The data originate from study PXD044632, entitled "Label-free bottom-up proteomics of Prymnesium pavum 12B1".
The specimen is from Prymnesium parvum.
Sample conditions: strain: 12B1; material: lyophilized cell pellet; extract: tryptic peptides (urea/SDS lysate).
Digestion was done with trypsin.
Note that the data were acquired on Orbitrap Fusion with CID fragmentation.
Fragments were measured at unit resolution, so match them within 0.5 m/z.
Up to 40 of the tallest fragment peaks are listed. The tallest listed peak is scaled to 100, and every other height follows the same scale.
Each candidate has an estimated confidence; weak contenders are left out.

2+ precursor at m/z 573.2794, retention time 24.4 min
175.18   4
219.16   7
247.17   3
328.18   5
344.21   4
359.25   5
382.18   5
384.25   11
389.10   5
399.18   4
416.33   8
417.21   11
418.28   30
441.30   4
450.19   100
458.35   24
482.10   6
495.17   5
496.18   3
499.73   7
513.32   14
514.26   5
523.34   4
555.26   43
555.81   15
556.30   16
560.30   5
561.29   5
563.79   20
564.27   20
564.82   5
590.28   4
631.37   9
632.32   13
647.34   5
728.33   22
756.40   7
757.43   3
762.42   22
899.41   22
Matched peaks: 418.28 is y4; 647.34 is y6; 762.42 is y7; 899.41 is y8; 499.73 is y9²⁺; 247.17 is b2; 384.25 is b3; 728.33 is b6; 219.16 is a2; 450.19 is y8²⁺ or b8²⁺; 564.27 is prec-H2O²⁺
Best hit: FVHDNDLGTK, firm, 99%
Modifications: none; Chemical formula: C50H76N14O17; Matched intensity: 49%; Backbone bonds with an ion: 5 of 9; Neutral mass: 1144.544 Da